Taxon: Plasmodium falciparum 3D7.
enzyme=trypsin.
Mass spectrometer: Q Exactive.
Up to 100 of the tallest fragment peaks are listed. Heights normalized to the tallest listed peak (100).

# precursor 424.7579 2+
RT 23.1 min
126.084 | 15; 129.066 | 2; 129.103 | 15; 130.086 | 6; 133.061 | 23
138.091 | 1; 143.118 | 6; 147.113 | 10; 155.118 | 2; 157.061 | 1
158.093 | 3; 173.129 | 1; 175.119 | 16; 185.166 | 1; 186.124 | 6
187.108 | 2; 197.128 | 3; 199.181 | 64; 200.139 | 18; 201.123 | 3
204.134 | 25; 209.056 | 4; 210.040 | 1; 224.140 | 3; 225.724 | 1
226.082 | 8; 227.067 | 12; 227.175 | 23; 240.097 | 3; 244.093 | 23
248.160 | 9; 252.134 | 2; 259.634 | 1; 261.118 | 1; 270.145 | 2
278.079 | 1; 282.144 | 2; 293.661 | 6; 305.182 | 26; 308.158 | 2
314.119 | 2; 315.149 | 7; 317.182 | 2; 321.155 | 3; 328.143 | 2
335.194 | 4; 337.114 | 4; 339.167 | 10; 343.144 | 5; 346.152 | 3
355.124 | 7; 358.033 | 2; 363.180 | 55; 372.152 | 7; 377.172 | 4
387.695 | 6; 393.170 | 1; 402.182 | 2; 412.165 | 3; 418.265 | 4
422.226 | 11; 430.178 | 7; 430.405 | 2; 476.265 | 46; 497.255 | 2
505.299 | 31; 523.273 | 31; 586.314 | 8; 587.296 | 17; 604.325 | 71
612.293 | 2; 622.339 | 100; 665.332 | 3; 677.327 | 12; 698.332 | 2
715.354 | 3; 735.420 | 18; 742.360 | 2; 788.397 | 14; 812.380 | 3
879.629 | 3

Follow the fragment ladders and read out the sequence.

The neutral mass calculated from the precursor m/z 424.7579 and charge 2+ is 847.501 Da.

y series, read from the C-terminus, beginning at water plus a proton (19.018):
y1 147.113: +128.095 = K
y2 248.160: +101.047 = T
y3 335.194: +87.034 = S
y4 422.226: +87.032 = S
y5 523.273: +101.047 = T
y6 622.339: +99.066 = V
y7 735.420: +113.081 = L/I
The gap from the last y ion to the whole peptide (MH+) is 113.09, which corresponds to L/I

LLVTSSTK is the matched peptide, and its calculated mass is 847.501 Da. The steps do not tell L from I, so the letters chosen there are not shown by the ladders.

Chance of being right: 0.99
Ions assigned: y1 (147.11) | y2 (248.16) | y3 (335.19) | y4 (422.23) | y5 (523.27) | y6 (622.34) | y7 (735.42) | b2 (227.18) | y1-H2O (129.10) | y1-NH3 (130.09) | y3-H2O (317.18) | y6-H2O (604.33) | a2 (199.18)